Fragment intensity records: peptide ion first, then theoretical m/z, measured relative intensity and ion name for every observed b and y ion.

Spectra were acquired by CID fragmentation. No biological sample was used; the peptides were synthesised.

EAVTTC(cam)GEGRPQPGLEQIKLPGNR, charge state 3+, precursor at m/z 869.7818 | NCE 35
300.16 / 30 b3+
342.71 / 40 y6++
346.18 / 10 y3+
399.25 / 40 y7++
401.20 / 20 b4+
443.24 / 420 y4+
463.28 / 20 y8++
502.25 / 20 b5+
527.80 / 40 y9++
531.24 / 30 b10++
556.32 / 370 y5+
584.35 / 40 y10++
612.86 / 20 y11++
643.79 / 50 b12++
661.38 / 450 y12++
662.28 / 50 b6+
684.42 / 440 y6+
692.32 / 30 b13++
719.30 / 20 b7+
720.83 / 60 b14++
725.41 / 50 y13++
773.94 / 210 y14++
777.37 / 110 b15++
797.50 / 270 y7+
841.89 / 130 b16++
848.35 / 200 b8+
851.99 / 549 y15++
880.50 / 360 y16++
905.37 / 30 b9+
905.92 / 70 b17++
925.56 / 210 y8+
945.02 / 70 y17++
962.47 / 100 b18++
973.53 / 569 y18++
1026.51 / 40 b19++
1053.55 / 689 y19++
1054.60 / 320 y9+
1061.47 / 230 b10+
1083.05 / 400 b20++
1104.07 / 749 y20++
1131.58 / 40 b21++
1154.59 / 999 y21++
1158.52 / 40 b11+
1160.09 / 30 b22++
1167.68 / 50 y10+
1204.13 / 110 y22++
1217.11 / 30 b23++
1224.71 / 40 y11+
1239.65 / 30 y23++
1286.58 / 240 b12+
1321.76 / 90 y12+
1546.87 / 20 y14+
1553.74 / 20 b15+
1682.78 / 40 b16+

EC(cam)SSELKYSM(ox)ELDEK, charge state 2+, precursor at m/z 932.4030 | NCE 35
276.16 / 187 y2+
290.08 / 31 b2+
391.18 / 187 y3+
504.27 / 219 y4+
593.19 / 62 b5+
633.31 / 125 y5+
706.27 / 156 b6+
737.32 / 31 b12++
744.35 / 125 y12++
780.34 / 125 y6+
787.87 / 187 y13++
794.83 / 31 b13++
834.37 / 125 b7+
859.35 / 94 b14++
867.38 / 843 y7+
997.43 / 250 b8+
1030.44 / 999 y8+
1084.46 / 62 b9+
1158.53 / 562 y9+
1231.50 / 62 b10+
1271.62 / 406 y10+
1360.54 / 156 b11+
1400.66 / 62 y11+
1473.62 / 94 b12+
1487.69 / 62 y12+
1574.73 / 62 y13+
1588.65 / 718 b13+
1717.69 / 94 b14+

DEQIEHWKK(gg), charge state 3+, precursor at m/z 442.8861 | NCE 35
245.08 / 290 b2+
261.16 / 50 y1+
288.17 / 10 y3++
356.70 / 100 y4++
373.14 / 70 b3+
376.66 / 10 b6++
389.25 / 30 y2+
421.22 / 120 y5++
469.70 / 20 b7++
477.76 / 410 y6++
486.22 / 50 b4+
533.75 / 779 b8++
541.79 / 999 y7++
575.33 / 180 y3+
606.31 / 769 y8++
615.26 / 10 b5+
712.39 / 20 y4+
752.32 / 10 b6+

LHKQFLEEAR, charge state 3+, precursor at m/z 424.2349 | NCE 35
175.12 / 45 y1+
246.16 / 135 y2+
251.15 / 326 b2+
252.62 / 56 y4++
309.17 / 56 y5++
327.69 / 101 b5++
375.20 / 415 y3+
379.25 / 56 b3+
382.70 / 34 y6++
384.23 / 404 b6++
446.73 / 22 y7++
448.75 / 67 b7++
504.24 / 797 y4+
507.30 / 56 b4+
510.78 / 999 y8++
513.27 / 79 b8++
548.79 / 22 b9++
579.31 / 516 y9++
617.33 / 112 y5+
654.37 / 45 b5+
764.39 / 45 y6+
767.46 / 22 b6+
892.45 / 34 y7+